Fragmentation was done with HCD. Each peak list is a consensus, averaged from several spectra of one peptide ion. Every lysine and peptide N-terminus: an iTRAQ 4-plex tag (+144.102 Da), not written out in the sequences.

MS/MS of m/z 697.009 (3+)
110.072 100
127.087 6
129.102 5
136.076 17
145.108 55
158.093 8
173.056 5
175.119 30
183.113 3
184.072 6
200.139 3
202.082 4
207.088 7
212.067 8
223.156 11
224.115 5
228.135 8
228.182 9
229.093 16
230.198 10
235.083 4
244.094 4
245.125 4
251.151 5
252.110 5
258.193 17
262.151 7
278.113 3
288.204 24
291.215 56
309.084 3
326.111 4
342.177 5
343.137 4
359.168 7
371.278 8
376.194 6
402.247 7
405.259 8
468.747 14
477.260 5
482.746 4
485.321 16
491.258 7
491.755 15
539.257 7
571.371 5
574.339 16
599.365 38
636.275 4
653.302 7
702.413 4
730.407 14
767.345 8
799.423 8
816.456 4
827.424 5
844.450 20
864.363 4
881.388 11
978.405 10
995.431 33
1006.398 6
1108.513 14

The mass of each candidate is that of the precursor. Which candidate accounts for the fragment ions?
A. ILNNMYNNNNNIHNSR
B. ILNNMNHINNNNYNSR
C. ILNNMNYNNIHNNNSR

Candidate B: ILNNMNHINNNNYNSR. Compare the matched b and y ions: 8 for A, 16 for B and 9 for C.

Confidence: almost certain
What each peak is:
* 175.12 = y1
* 262.15 = y2
* 376.19 = y3
* 539.26 = y4
* 653.30 = y5
* 767.35 = y6
* 881.39 = y7
* 995.43 = y8
* 1108.51 = y9
* 258.19 = b1
* 371.28 = b2
* 485.32 = b3
* 599.37 = b4
* 730.41 = b5
* 844.45 = b6
* 491.26 = b7++
* 158.09 = y1-NH3
* 245.13 = y2-NH3
* 359.17 = y3-NH3
* 636.28 = y5-NH3
* 864.36 = y7-NH3
* 978.41 = y8-NH3
* 827.42 = b6-NH3
* 482.75 = b7-NH3++
* 230.20 = a1
* 571.37 = a4
* 702.41 = a5
* 816.46 = a6
* 184.07 = internal NS-H2O
* 200.14 = internal LN-CO
* 202.08 = internal NS
* 223.16 = internal HI-CO
* 224.12 = internal NH-CO
* 228.14 = internal LN
* 229.09 = internal NN
* 251.15 = internal HI
* 252.11 = internal NH
* 278.11 = internal NY
* 342.18 = internal LNN
* 343.14 = internal NNN
* 110.07 = imm(H)
* 136.08 = imm(Y)
* 145.11 = whole tag